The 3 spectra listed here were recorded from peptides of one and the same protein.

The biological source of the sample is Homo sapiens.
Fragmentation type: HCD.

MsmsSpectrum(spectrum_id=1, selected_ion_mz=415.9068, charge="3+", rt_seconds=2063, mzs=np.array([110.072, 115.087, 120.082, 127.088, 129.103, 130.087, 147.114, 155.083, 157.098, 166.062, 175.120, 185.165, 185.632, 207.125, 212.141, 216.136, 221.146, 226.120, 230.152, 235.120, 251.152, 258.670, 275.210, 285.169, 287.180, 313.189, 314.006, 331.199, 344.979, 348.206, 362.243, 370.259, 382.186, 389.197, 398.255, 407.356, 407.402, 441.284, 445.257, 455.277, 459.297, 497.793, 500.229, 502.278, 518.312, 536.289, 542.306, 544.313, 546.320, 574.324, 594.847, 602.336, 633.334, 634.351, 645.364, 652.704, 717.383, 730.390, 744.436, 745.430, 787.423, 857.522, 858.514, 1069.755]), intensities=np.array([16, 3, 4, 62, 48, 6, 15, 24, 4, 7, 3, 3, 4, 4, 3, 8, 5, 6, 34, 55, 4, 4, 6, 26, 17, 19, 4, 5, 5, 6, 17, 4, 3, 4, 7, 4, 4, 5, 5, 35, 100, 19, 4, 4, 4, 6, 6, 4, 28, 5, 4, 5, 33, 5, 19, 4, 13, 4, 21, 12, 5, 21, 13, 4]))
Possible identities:
1. GPPHLVADPSKK [very strong]
Fragment ions:
* 147.114 = y1
* 275.210 = y2
* 362.243 = y3
* 459.297 = y4
* 230.152 = y4^2+
* 574.324 = y5
* 645.364 = y6
* 744.436 = y7
* 857.522 = y8
* 497.793 = y9^2+
* 546.320 = y10^2+
* 594.847 = y11^2+
* 155.083 = b2
* 389.197 = b4
* 502.278 = b5
* 787.423 = b8
* 129.103 = y1-18
* 130.087 = y1-17
* 441.284 = y4-18
* 221.146 = y4-18^2+
* 127.088 = a2
* 207.125 = internal-PH-28
* 216.136 = internal-SK
* 235.120 = internal-PH
* 251.152 = internal-HL
* 313.189 = internal-PSK
* 348.206 = internal-PHL
* 445.257 = internal-PPHL
* 518.312 = internal-PHLVA
* 110.072 = imm(H)

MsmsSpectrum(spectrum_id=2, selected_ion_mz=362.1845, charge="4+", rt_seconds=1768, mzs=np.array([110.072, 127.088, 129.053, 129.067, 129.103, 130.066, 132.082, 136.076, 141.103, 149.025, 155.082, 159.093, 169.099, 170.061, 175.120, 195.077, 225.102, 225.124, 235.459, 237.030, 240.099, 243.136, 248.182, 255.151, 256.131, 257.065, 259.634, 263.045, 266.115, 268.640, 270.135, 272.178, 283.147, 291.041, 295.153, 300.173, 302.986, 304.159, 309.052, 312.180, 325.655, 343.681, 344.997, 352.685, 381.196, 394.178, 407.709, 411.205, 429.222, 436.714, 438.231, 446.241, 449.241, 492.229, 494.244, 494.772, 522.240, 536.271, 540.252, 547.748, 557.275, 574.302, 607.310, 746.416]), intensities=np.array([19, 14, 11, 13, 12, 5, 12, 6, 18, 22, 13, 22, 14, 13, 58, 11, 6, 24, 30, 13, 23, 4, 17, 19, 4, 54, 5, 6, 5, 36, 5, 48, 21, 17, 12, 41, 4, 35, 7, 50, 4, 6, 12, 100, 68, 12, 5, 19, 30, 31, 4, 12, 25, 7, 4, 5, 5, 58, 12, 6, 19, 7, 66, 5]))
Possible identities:
1. WLEQQGPASHHR [very strong]
Fragment ions:
* 175.120 = y1
* 312.180 = y2
* 449.241 = y3
* 225.124 = y3^2+
* 536.271 = y4
* 268.640 = y4^2+
* 607.310 = y5
* 304.159 = y5^2+
* 352.685 = y6^2+
* 235.459 = y6^3+
* 381.196 = y7^2+
* 300.173 = b2
* 557.275 = b4
* 295.153 = y2-17
* 259.634 = y4-18^2+
* 343.681 = y6-18^2+
* 436.714 = y8-17^2+
* 411.205 = b3-18
* 540.252 = b4-17
* 272.178 = a2
* 127.088 = internal-GP-28
* 141.103 = internal-PA-28
* 155.082 = internal-GP
* 169.099 = internal-PA
* 225.102 = internal-SH
* 243.136 = internal-LE
* 256.131 = internal-PAS
* 110.072 = imm(H)
* 159.093 = imm(W)

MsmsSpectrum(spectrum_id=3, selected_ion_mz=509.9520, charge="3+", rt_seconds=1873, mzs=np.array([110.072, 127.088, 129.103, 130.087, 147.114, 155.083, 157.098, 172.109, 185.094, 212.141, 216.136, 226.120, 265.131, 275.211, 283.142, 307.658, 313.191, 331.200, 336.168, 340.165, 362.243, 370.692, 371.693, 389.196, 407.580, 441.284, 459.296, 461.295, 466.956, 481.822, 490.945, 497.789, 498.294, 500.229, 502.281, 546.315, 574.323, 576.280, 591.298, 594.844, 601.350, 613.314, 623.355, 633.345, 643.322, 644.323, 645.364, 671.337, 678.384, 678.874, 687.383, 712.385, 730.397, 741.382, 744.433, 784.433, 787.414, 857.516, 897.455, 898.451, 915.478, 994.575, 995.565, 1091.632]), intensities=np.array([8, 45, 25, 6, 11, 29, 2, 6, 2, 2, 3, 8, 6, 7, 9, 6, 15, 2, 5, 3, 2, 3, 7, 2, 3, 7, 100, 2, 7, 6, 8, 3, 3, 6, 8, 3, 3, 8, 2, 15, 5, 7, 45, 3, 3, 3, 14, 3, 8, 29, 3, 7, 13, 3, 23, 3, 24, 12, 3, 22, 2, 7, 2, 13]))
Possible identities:
1. GPQGPPHLVADPSKK [very strong]
Fragment ions:
* 147.114 = y1
* 275.211 = y2
* 362.243 = y3
* 459.296 = y4
* 574.323 = y5
* 645.364 = y6
* 744.433 = y7
* 857.516 = y8
* 994.575 = y9
* 497.789 = y9^2+
* 1091.632 = y10
* 546.315 = y10^2+
* 594.844 = y11^2+
* 623.355 = y12^2+
* 687.383 = y13^2+
* 490.945 = y14^3+
* 155.083 = b2
* 283.142 = b3
* 340.165 = b4
* 671.337 = b7
* 336.168 = b7^2+
* 129.103 = y1-18
* 130.087 = y1-17
* 441.284 = y4-18
* 678.384 = y13-18^2+
* 678.874 = y13-17^2+
* 265.131 = b3-18
* 127.088 = a2
* 157.098 = internal-PS-28
* 185.094 = internal-PS
* 216.136 = internal-SK
* 226.120 = internal-PQ
* 313.191 = internal-PSK
* 389.196 = internal-GPPH
* 633.345 = internal-PHLVAD
* 110.072 = imm(H)
* 498.294 = y9^2+ iso1

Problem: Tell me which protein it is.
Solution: Gastrin (GAST, P01350).

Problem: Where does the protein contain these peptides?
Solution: WLEQQGPASHHR (46-57), GPQGPPHLVADPSKK (61-75), GPPHLVADPSKK (64-75).

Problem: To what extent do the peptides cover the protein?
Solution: 27 of 101 residues, which is 27%.